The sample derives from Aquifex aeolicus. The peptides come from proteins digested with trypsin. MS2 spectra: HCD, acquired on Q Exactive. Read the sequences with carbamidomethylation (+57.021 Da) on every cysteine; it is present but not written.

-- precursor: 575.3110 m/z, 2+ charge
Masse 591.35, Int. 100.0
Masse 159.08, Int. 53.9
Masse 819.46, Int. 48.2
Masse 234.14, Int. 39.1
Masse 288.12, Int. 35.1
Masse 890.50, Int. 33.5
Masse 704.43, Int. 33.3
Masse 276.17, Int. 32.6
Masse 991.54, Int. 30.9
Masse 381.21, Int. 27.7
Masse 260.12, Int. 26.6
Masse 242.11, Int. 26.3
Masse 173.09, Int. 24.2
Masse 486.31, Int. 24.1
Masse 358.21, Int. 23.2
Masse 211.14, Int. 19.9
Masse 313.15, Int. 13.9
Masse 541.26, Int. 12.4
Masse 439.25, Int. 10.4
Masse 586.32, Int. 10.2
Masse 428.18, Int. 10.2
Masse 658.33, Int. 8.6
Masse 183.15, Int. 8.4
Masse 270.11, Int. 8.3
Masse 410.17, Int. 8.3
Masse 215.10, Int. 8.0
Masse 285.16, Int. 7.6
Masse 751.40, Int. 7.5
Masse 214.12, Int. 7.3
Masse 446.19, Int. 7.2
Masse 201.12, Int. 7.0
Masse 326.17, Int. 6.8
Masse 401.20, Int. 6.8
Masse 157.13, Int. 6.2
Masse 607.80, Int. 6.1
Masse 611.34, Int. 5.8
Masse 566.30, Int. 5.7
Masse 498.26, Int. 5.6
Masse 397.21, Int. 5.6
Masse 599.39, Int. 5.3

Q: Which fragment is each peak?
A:
* 234.14 = y2+ +KS
* 381.21 = y3+ +F
* 591.35 = y5+ +PL
* 704.43 = y6+ +L
* 819.46 = y7+ +D
* 890.50 = y8+ +A
* 991.54 = y9+ +T
* 159.08 = b2+ +SA
* 260.12 = b3+ +T
* 446.19 = b5+ +AD
* 242.11 = b3-H2O+
* 313.15 = b4-H2O+
* 428.18 = b5-H2O+
* 541.26 = b6-H2O+
* 751.40 = b8-H2O+
* 566.30 = precursor-H2O++
* 173.09 = internal-AT
* 183.15 = internal-LP-CO
* 211.14 = internal-LP
* 270.11 = internal-TAD-H2O
* 276.17 = internal-FK
* 288.12 = internal-TAD
* 326.17 = internal-DLP
* 358.21 = internal-PLF
* 397.21 = internal-ADLP
* 401.20 = internal-TADL
* 439.25 = internal-DLPL
* 486.31 = internal-PLFK

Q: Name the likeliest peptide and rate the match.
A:
- SATADLPLFKS [99%]

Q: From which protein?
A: HdrB1 (hdrB1, A0A193BL08), residues 436 to 446.

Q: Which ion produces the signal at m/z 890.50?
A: The peak at m/z 890.50 belongs to y8+, i.e. the last 8 residues (ADLPLFKS), charge 1+.

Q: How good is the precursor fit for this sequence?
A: The computed m/z is 575.3111; the error is therefore -0.3 ppm.

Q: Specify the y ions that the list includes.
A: y2, y3, y5, y6, y7, y8 and y9.